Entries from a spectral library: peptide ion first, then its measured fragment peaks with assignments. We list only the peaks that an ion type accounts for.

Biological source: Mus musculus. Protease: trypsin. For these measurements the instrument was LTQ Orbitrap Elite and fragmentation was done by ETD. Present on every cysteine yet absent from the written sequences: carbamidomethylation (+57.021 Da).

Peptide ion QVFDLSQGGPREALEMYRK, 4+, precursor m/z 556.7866
```
- 1048.5342(1000) <c18^2 13C>
- 970.4727(615) <c17^2 13C>
- 1048.0348(565) <c18^2>
- 1202.6263(513) <c11>
- 892.4640(443) <c8>
- 667.3468(405) <z11^2>
- 512.2587(401) <z8^2>
- 917.9658(390) <z16^2 13C>
- 969.9705(384) <c17^2>
- 287.1956(368) <z2>
- 1024.5190(365) <z8+H>
- 392.2296(357) <c3>
- 917.4620(306) <z16^2>
- 245.1612(260) <c2>
- 823.4183(235) <z6>
- 860.4430(233) <z15^2 13C>
- 1040.5287(232) <z18^2>
- 507.2563(186) <c4>
- 859.9457(182) <z15^2>
- 759.8917(181) <z13^2>
- 707.3775(173) <c6>
- 581.3016(145) <z4>
```
Reliability: near certain

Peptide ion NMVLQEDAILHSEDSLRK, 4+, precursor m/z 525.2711
```
- 984.9997(1000) <c17^2>
- 847.3987(913) <c7>
- 626.8434(883) <z11^2>
- 732.3741(828) <c6>
- 1368.7079(393) <c12>
- 906.9460(367) <c16^2>
- 1253.6830(346) <z11+H>
- 287.1958(344) <z2>
- 749.3737(344) <c13^2>
- 919.4875(342) <z16^2 13C>
- 806.8870(270) <c14^2>
- 603.3362(268) <c5>
- 1970.0038(264) <c17 13C>
- 918.9839(225) <z16^2>
- 263.1176(201) <c2>
- 602.3395(200) <z5>
- 869.4496(190) <z15^2>
- 850.3992(188) <c15^2>
- 1281.6639(186) <c11>
- 362.1877(180) <c3>
- 488.3197(178) <z4+H>
- 984.5081(171) <z17^2>
- 1497.7440(170) <c13>
- 400.2803(168) <z3>
- 478.2419(161) <z8^2>
- 748.8807(160) <z13^2>
- 819.4191(152) <z7+H>
- 1144.6014(147) <c10>
- 487.3127(145) <z4>
- 409.7116(144) <z7^2>
- 812.9086(137) <z14^2>
- 534.7846(125) <z9^2>
- 818.4103(124) <z7>
- 1968.9948(123) <c17>
- 475.2712(115) <c4>
- 731.3824(113) <z6>
- 956.4872(96) <z8+H>
- 591.8235(92) <z10^2 13C>
- 834.4288(92) <y7>
- 591.3235(90) <z10^2>
- 918.4388(83) <c8>
- 1738.9021(75) <z15+H>
```
Reliability: near certain

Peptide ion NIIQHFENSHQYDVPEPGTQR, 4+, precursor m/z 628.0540
```
- 764.8693(1000) <c12^2>
- 982.4735(848) <z9>
- 623.3657(802) <c5>
- 944.4261(791) <z16^2>
- 770.4314(762) <c6>
- 870.8908(650) <z15^2>
- 159.1010(538) <z1>
- 619.3095(505) <c10^2>
- 1176.5654(439) <c20^2>
- 806.3739(422) <z14^2>
- 683.3398(316) <c11^2>
- 899.4746(314) <c7>
- 1145.5350(273) <z10>
- 867.4465(270) <z8>
- 1113.0334(246) <c19^2 13C>
- 388.2070(245) <z3>
- 486.3013(216) <c4>
- 1273.5895(205) <z11>
- 1741.7926(193) <z15+H>
- 287.1591(187) <z2>
- 671.3251(181) <z6>
- 1012.9506(167) <z17^2>
- 1033.4941(156) <c17^2>
- 1100.5535(135) <c9>
- 175.1186(132) <y1>
- 404.2285(127) <y3>
- 1112.5342(126) <c19^2>
```
Reliability: near certain

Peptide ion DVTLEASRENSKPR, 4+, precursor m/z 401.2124
```
- 293.1659(1000) <z5^2>
- 1018.5189(658) <c9>
- 579.2938(491) <z10^2>
- 509.7628(444) <c9^2>
- 585.3250(443) <z5>
- 384.2487(440) <z3>
- 446.2617(390) <c4>
- 566.7852(348) <c10^2>
- 610.3020(343) <c11^2>
- 471.2818(332) <z4>
- 490.9319(272) <z13^3>
- 722.8755(258) <c13^2>
- 889.4759(247) <c8>
- 435.7383(216) <z7^2>
- 733.3727(197) <c7>
- 1158.5852(193) <z10+H>
- 357.6878(183) <z6^2>
- 159.1009(162) <z1>
- 635.8360(157) <z11^2>
- 714.3660(154) <z6>
- 333.1782(134) <c3>
- 236.1438(118) <z4^2>
- 1219.5970(118) <c11>
- 1132.5659(118) <c10>
- 871.4792(91) <z7+H>
- 514.7755(89) <z9^2>
- 487.3016(86) <y4>
- 686.8633(83) <z12^2 13C>
- 445.2421(82) <c8^2>
- 575.3088(71) <c5>
- 686.3583(64) <z12^2>
- 479.2552(58) <z8^2>
- 1271.6665(51) <z11+H>
- 646.3417(45) <c6>
- 1029.5449(37) <z9+H>
- 735.8907(35) <z13^2>
- 958.5158(31) <z8+H>
```
Reliability: near certain